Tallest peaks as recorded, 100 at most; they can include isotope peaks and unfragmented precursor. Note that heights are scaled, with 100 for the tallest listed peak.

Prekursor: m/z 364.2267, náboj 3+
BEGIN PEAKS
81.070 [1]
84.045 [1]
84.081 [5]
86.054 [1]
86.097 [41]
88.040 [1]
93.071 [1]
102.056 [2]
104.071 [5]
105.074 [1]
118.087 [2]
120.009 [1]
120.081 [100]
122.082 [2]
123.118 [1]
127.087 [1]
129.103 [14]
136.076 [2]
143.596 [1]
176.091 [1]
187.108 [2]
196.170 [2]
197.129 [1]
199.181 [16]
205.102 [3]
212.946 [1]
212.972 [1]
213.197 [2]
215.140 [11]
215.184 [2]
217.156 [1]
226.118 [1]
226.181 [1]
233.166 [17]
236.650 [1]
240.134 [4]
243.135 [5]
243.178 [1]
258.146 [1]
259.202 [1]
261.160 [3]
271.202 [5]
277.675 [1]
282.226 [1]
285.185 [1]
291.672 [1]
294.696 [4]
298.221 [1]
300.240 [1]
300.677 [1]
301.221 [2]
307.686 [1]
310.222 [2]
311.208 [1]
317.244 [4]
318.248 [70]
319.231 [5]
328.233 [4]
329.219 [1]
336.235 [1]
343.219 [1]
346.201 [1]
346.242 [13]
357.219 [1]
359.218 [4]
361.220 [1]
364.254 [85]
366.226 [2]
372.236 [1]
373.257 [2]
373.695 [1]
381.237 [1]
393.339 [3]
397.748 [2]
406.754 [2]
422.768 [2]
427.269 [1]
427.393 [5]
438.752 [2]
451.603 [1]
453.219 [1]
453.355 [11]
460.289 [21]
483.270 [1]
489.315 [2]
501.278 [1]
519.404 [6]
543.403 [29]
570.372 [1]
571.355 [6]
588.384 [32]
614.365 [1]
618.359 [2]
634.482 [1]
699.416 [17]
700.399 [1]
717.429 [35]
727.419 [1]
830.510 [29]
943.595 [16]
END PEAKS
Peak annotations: 118.087 is y1 | 217.156 is y2 | 373.257 is y3 | 460.289 is y4 | 588.384 is y5 | 294.696 is y5^2 | 717.429 is y6 | 359.218 is y6^2 | 830.510 is y7 | 943.595 is y8 | 261.160 is b2 | 570.372 is y5-H2O | 571.355 is y5-NH3 | 699.416 is y6-H2O | 406.754 is y7-H2O^2 | 307.686 is b5-NH3^2 | 700.399 is b6-H2O | 233.166 is a2 | 215.140 is internal LE-CO | 240.134 is internal EK-H2O | 243.135 is internal LE | 258.146 is internal EK | 372.236 is internal KSR | 501.278 is internal EKSR | 84.045 is imm. E-H2O | 84.081 is imm. K-NH3 | 86.097 is imm. L/I | 102.056 is imm. E | 120.081 is imm. F
Candidate: FLLEKSRVV
Match confidence: 99%
Elemental formula: C51H87N13O13
Intensity explained: 52%
Cleavages seen: 8 of 8
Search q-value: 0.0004
Neutral mass: 1089.658 Da

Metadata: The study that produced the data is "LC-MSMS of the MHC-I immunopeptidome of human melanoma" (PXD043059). Taxonomy: Homo sapiens. Conditions of this sample: extract: MHC class I immunoprecipitated peptides. Enzyme: none (no digestion step). Instrument: orbitrap.